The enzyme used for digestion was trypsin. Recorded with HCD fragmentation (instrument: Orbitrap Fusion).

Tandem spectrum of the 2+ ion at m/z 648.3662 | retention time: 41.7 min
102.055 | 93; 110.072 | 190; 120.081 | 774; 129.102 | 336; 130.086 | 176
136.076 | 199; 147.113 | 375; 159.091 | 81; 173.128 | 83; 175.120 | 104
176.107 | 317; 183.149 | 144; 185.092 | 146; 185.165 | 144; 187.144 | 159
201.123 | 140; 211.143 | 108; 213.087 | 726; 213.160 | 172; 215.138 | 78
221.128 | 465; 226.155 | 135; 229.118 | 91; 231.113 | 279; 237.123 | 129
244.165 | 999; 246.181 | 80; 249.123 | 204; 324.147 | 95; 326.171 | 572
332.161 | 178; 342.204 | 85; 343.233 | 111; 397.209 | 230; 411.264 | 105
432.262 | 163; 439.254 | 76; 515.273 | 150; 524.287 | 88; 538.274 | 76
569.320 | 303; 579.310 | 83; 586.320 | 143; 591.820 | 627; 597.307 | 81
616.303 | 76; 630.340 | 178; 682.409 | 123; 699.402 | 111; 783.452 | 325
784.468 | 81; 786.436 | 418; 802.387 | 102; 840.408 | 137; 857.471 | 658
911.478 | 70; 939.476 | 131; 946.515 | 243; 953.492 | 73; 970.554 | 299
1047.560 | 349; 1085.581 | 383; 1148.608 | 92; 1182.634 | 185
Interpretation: IPDIASLNEVPK
ID confidence: 0.99
Alternative assignments: none close
Elemental formula: C58H98N14O19 | Monoisotopic mass: 1294.7133 Da | Error: +3.5 ppm | Matched intensity: 45% | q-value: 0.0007 | Precursor neutral mass: 1294.718 Da | Termini: one end was not made by the enzyme
Ion assignments: y1+ 147.11, y2+ 244.17, y3+ 343.23, y5+ 586.32, y6+ 699.40, y7+ 786.44, y8+ 857.47, y9+ 970.55, y10+ 1085.58, y11+ 1182.63, y11++ 591.82, b2+ 211.14, b3+ 326.17, b4+ 439.25, b9+ 953.49, y1-H2O+ 129.10, y1-NH3+ 130.09, y2-H2O+ 226.16, b6-H2O+ 579.31, a2+ 183.15, internal PDIA 397.21, E immonium 102.06